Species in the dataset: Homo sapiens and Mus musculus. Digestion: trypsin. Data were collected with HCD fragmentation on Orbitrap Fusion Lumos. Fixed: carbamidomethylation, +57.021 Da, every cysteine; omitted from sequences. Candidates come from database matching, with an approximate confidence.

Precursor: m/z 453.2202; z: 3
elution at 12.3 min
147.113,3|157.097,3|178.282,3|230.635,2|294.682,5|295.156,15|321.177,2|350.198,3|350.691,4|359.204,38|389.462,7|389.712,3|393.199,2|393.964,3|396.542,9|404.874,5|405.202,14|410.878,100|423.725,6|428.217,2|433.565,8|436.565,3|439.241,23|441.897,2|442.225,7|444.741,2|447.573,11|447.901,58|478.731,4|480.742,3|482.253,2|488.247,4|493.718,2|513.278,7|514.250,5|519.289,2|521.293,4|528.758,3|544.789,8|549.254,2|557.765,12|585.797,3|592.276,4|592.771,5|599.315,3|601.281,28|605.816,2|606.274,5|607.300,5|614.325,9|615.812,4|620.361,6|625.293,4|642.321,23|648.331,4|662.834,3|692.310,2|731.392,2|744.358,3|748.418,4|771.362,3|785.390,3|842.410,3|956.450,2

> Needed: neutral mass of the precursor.
1356.639 Da, i.e. (m/z − 1.00728) × 3.

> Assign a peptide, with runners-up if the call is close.
[+43.0058]-LSSANGHEERSK
Reliability: 90%

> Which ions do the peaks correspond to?
y1 147.11, y4 519.29, y5 648.33, y6 785.39, y6(2+) 393.20, y7 842.41, y8 956.45, y8(2+) 478.73, y9(2+) 514.25, y10(2+) 557.77, y11(2+) 601.28, b1 157.10, b11(2+) 606.27, y10-17(2+) 549.25, y11-18(2+) 592.28, y11-17(2+) 592.77, b7-18 692.31

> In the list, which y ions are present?
y1, y4, y5, y6, y7, y8, y9, y10 and y11.

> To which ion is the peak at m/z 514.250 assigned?
The signal at m/z 514.250 is annotated y9(2+): the last 9 residues (ANGHEERSK), charge 2+.

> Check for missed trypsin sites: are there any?
Missed sites: 1, after R10.